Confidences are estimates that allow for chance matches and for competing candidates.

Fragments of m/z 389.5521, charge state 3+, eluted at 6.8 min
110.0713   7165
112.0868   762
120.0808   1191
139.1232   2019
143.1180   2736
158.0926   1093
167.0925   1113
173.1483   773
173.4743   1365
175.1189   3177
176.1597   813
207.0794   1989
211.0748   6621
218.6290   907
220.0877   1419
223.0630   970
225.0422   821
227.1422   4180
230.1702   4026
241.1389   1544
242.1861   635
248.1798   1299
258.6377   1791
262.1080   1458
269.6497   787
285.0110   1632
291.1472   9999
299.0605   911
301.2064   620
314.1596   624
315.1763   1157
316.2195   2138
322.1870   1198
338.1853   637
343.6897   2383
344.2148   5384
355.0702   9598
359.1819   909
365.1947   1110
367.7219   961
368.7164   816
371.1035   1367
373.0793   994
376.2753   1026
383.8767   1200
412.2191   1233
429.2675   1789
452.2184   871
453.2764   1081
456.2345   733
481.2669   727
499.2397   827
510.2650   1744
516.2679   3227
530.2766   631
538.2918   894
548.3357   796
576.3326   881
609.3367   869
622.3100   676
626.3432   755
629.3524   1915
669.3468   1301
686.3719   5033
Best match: (tmt)-NHGIH(cam)FR (highly likely, 90%)
Mods: a TMT 6/10/11-plex tag on the N-terminus and carbamidomethylation on H5
Molecular formula: C49[13C]4H80N17[15N]O12
Protein's organism: Chlamydomonas reinhardtii
Precursor neutral mass: 1165.634 Da
Stretches of unproven order: none
Explained peaks:
imm(H)	110.0713
imm(R-17)	112.0868
imm(F)	120.0808
y1-17	158.0926
y1	175.1189
intact tag	230.1702
b2^2+	241.1389
y3^2+	258.6377
b3^2+	269.6497
y4^2+	315.1763
a1	316.2195
y2	322.1870
y5^2+	343.6897
b1	344.2148
internal GIH(cam)	365.1947
precursor-17^3+	383.8767
y6^2+	412.2191
a2	453.2764
b2	481.2669
y3-17	499.2397
y3	516.2679
b3	538.2918
y4	629.3524
y5-17	669.3468
y5	686.3719

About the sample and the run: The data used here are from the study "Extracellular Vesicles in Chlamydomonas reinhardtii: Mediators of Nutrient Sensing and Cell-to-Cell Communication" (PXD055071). Sampled organism(s): Chlamydomonas reinhardtii. The protease used was trypsin. Spectra were recorded on Orbitrap Fusion using HCD fragmentation.